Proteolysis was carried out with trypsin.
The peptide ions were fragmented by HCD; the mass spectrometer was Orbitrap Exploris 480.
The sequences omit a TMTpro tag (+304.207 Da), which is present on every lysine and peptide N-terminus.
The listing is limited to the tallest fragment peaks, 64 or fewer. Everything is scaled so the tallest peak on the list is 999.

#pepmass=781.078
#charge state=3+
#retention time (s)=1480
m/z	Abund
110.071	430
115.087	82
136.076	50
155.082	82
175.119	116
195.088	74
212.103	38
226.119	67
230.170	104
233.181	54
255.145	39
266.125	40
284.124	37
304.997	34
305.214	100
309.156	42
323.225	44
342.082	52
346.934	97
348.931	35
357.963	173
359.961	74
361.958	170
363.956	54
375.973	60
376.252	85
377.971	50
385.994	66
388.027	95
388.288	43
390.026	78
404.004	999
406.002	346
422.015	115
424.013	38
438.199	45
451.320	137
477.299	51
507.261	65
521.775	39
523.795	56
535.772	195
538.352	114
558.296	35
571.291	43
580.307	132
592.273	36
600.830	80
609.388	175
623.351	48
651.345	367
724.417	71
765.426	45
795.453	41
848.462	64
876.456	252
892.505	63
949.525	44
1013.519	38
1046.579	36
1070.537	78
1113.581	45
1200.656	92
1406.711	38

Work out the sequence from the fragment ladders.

Precursor m/z = 781.078, charge = 3+, neutral mass = 2340.212 Da.

y ions in order from the C-terminus, measured from water plus a proton (19.018):
y1 451.320: +432.302 = K(+304.21)
y2 538.352: +87.032 = S
y3 609.388: +71.036 = A
y4 724.417: +115.029 = D
y5 795.453: +71.036 = A
y6 892.505: +97.052 = P
y7 949.525: +57.020 = G
y8 1046.579: +97.054 = P
y10 1200.656: +154.077 = possibly G + P
Remaining mass between the last y ion and MH+: 1140.56 = an unread stretch

b series, N-terminal end first, starting from the mass of a proton (1.007):
b1 376.252: +375.245 = A with the terminal +304.21
b2 477.299: +101.047 = T
b3 580.307: +103.008 = C
b4 651.345: +71.038 = A
b6 876.456: +225.111 = possibly P + Q
b7 1013.519: +137.063 = H
b8 1070.537: +57.018 = G

The complement of y 1200.656 lies 71.03 from b 1070.537: A

Sequence with mass gaps: ATCA(225.111 Da)HGA(154.077 Da)PGPADASK.

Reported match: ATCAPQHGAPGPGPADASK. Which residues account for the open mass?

The gap of 225.111 is PQ, calculated 225.111.
The gap of 154.077 is PG, calculated 154.074.
The whole peptide comes to 2340.214 Da, against 2340.212 measured.

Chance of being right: 0.99
Matched peaks: {"imm(H)": 110.071, "internal PG": 155.082, "internal HG": 195.088, "internal GPG": 212.103, "internal PQ": 226.119, "internal QH": 266.125, "internal PAD": 284.124, "intact tag": 305.214, "internal PGPG": 309.156, "b1": 376.252, "internal PGPAD": 438.199, "y1": 451.320, "b2": 477.299, "b7 2+": 507.261, "y8 2+": 523.795, "b8 2+": 535.772, "y2": 538.352, "b9 2+": 571.291, "b3": 580.307, "y10 2+": 600.830, "y3": 609.388, "a4": 623.351, "b4": 651.345, "y4": 724.417, "y5": 795.453, "a6": 848.462, "b6": 876.456, "y6": 892.505, "y7": 949.525, "b7": 1013.519, "y8": 1046.579, "b8": 1070.537, "y10": 1200.656}